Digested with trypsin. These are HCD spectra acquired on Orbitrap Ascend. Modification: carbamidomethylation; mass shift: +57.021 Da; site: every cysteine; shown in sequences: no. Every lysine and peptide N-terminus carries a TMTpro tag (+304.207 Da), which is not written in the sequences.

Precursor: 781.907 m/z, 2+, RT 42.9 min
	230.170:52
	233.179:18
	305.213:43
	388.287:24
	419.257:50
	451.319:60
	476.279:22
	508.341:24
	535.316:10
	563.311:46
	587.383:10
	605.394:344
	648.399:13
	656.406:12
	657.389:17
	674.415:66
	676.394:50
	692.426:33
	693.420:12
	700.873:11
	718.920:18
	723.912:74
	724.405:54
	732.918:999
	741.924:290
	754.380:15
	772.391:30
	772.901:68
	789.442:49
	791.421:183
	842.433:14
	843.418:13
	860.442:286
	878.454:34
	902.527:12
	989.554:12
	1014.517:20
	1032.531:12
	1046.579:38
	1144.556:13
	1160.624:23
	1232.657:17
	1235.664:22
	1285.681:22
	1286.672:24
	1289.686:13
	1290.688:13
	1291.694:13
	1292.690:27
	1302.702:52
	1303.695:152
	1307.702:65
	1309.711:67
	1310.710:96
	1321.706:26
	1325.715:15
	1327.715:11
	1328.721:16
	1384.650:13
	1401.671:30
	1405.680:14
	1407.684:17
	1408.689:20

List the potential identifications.
1. NGSLDS(ph)PGK (prob. 0.99)

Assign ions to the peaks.
cleaved tag 305.213
b1 419.257
y1 451.319
b2 476.279
y2 508.341
a3 535.316
b3 563.311
y3-H2O 587.383
y3 605.394
a4 648.399
y4-H3PO4 674.415
b4 676.394
prec-H3PO4²⁺ 732.918
y4-H2O 754.380
y4 772.391
prec-H2O²⁺ 772.901
y5-H3PO4 789.442
b5 791.421
b6-H3PO4 860.442
y6-H3PO4 902.527
y7-H3PO4 989.554
b8-H3PO4 1014.517
y8-H3PO4 1046.579
y8 1144.556

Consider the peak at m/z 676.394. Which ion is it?
m/z 676.394 is labelled b4, which refers to the first 4 residues (NGSL), charge 1+.